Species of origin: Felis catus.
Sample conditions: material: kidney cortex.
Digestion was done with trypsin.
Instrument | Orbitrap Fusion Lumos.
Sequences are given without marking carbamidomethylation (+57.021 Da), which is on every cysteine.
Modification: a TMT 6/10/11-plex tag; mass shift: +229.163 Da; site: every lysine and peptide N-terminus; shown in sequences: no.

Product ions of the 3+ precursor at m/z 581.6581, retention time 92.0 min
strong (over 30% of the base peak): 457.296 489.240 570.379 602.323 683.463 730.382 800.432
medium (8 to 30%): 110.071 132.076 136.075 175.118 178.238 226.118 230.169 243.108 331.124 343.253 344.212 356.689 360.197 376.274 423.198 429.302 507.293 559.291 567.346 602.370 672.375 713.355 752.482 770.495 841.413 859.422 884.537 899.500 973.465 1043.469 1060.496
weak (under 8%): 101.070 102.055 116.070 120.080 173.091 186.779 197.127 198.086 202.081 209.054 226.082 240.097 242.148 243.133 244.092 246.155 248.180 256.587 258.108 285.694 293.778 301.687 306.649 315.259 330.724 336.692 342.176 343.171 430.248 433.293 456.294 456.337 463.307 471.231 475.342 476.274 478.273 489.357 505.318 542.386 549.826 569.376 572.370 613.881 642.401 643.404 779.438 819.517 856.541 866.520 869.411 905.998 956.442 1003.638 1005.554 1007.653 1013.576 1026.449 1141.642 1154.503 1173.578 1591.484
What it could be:
1) NILLSNEQLENAR | high, 99%
Modifications: only the fixed ones | Formula: C71[13C]4H128N21[15N]O25 | Theoretical neutral mass: 1741.9526 Da | Precursor mass error: -0.0 ppm | Explained intensity: 60% | Bonds covered: 12 of 12 | Protein match: Sideroflexin-1 (SFXN1, A0ABI7ZSE8) | Position in protein: 51-63 | Stretches of unproven order: none
Fragment ions:
| m/z | ion |
|---|---|
| 101.070 | Imm-Q |
| 102.055 | Imm-E |
| 175.118 | y1 |
| 202.081 | internal SN |
| 226.082 | internal NE-H2O |
| 230.169 | tag ion |
| 240.097 | internal EQ-H2O |
| 242.148 | internal QL |
| 243.133 | internal LE |
| 244.092 | internal NE |
| 246.155 | y2 |
| 258.108 | internal EQ |
| 331.124 | internal SNE |
| 343.171 | y3-NH3 |
| 344.212 | b1 |
| 356.689 | y6-H2O++ |
| 360.197 | y3 |
| 429.302 | a2 |
| 457.296 | b2 |
| 471.231 | y4-H2O |
| 489.240 | y4 |
| 542.386 | a3 |
| 570.379 | b3 |
| 602.323 | y5 |
| 683.463 | b4 |
| 713.355 | y6-NH3 |
| 730.382 | y6 |
| 752.482 | b5-H2O |
| 770.495 | b5 |
| 841.413 | y7-H2O |
| 856.541 | a6 |
| 859.422 | y7 |
| 866.520 | b6-H2O |
| 884.537 | b6 |
| 956.442 | y8-NH3 |
| 973.465 | y8 |
| 1013.576 | b7 |
| 1043.469 | y9-NH3 |
| 1060.496 | y9 |
| 1141.642 | b8 |
| 1173.578 | y10 |